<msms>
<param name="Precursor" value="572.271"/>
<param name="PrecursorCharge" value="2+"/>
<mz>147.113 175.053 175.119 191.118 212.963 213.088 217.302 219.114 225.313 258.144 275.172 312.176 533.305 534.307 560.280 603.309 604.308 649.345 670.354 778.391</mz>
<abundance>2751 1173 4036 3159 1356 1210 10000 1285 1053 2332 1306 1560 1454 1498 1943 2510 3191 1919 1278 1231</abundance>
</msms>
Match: AFM(+15.99)ESSSLQK
Estimated probability: 99%
Chemical formula: C48H78N12O18S
Calculated monoisotopic mass: 1142.5278 Da
Intensity explained: 30%
Protein match: Tectonic-like complex member MKS1 (MKS1, Q9NXB0)
Neutral mass: 1142.527 Da
Order not fixed by the main ion series: A1-F2, S5-L8
Marked peaks: 191.118 a2, 147.113 y1, 258.144 y2-NH3, 649.345 y6, 275.172 y2, 219.114 b2, 778.391 y7

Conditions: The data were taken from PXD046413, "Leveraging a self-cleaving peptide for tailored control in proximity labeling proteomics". In terms of species, the sample is from Homo sapiens. The sample: material: cells; extract: streptavidin pull-down of biotinylated proteins. The sample was digested using trypsin. Instrument | Q Exactive HF. The peak lists were processed by MaxQuant, which moves fragments of known charge to their 1+ m/z.